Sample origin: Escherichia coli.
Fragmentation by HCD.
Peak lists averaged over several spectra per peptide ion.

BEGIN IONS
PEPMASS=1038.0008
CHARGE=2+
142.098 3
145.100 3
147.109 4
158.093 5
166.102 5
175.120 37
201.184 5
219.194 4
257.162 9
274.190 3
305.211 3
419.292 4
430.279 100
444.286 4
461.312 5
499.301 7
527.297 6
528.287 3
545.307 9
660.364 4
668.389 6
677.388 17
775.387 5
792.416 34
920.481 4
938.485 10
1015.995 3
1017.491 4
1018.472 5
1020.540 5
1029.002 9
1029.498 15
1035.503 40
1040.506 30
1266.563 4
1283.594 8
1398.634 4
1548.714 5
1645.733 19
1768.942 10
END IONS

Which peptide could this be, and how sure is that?
(itraq8)-RTDDQN(deam)GSYTSN(deam)GVVR
Conf.: 99%

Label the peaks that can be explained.
y1	175.120
y2	274.190
y4	430.279
y5	545.307
y10	1040.506
y12	1283.594
y13	1398.634
b1	461.312
b3	677.388
b4	792.416
b5	920.481
b6	1035.503
b12	1645.733
y1-NH3	158.093
y2-NH3	257.162
y5-NH3	528.287
y12-NH3	1266.563
b3-NH3	660.364
b4-NH3	775.387
b6-H2O	1017.491
b6-NH3	1018.472
precursor-H2O^2	1029.002
precursor-NH3^2	1029.498
tag ion	305.211